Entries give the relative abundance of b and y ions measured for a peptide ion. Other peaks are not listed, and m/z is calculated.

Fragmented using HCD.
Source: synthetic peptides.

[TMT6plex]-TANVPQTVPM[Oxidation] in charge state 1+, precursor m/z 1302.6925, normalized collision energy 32
263.106 14 y2+
331.218 5 b1+
362.174 1 y3+
402.255 7 b2+
516.298 56 b3+
615.366 100 b4+
688.333 5 y6+
712.419 3 b5+
840.478 19 b6+
941.525 49 b7+
1040.594 44 b8+

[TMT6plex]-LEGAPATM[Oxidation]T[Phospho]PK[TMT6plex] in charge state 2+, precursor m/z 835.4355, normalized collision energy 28
343.254 7 b1+
376.276 6 y1+
472.297 10 b2+
473.328 100 y2+
529.318 5 b3+
600.355 23 b4+
654.343 1 y3+
697.408 1 b5+
768.445 5 b6+
869.493 4 b7+
1016.528 2 b8+
1070.516 4 y7+
1197.542 1 b9+
1198.574 1 y9+

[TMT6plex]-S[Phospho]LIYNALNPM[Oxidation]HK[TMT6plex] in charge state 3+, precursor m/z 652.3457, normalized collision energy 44
257.171 46 y2++
330.689 9 y3++
376.276 100 y1+
379.215 9 y4++
397.169 22 b1+
510.253 6 b2+
513.335 76 y2+
623.337 53 b3+
757.423 5 y4+
786.400 15 b4+
900.443 17 b5+
971.480 7 b6+

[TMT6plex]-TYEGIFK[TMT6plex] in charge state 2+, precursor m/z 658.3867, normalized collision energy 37
331.218 81 b1+
376.276 89 y1+
494.281 57 b2+
523.344 100 y2+
623.324 94 b3+
680.345 53 b4+
693.450 95 y4+
793.429 83 b5+
822.492 50 y5+
940.498 32 b6+
985.556 75 y6+

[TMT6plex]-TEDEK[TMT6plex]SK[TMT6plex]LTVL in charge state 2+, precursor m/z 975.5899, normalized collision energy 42
231.170 21 y2+
331.218 26 b1+
445.302 8 y4+
460.260 23 b2+
575.287 100 b3+
688.450 13 y8++
704.330 28 b4+
753.443 45 b7++
802.560 16 y5+
809.985 20 b8++
810.485 16 y10++
860.508 23 b9++
889.592 22 y6+
910.043 11 b10++
1061.588 15 b5+
1148.620 17 b6+
1246.850 11 y7+